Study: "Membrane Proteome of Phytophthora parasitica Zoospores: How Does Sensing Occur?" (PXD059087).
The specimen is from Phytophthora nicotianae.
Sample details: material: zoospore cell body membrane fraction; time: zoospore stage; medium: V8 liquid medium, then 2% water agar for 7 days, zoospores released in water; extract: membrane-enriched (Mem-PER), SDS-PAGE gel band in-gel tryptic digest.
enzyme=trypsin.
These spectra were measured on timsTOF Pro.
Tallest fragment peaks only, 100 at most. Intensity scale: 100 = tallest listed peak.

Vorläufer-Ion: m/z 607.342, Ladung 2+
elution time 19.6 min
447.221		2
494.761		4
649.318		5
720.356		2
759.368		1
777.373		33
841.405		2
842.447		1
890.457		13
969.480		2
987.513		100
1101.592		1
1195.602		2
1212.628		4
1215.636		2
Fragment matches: y4 = 447.221, y6 = 649.318, y7 = 720.356, y8-H2O = 759.368, y8 = 777.373, y9 = 890.457, y10 = 987.513
Assignment: LIPLGATTGNEK (prob. 0.99)
PTMs: none
Chemical formula: C53H92N14O18
Monoisotopic mass: 1212.6714 Da
Backbone bonds with an ion: 6 of 11
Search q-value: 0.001
Observed mass: 1212.669 Da
Order not fixed by the main ion series: G9-K12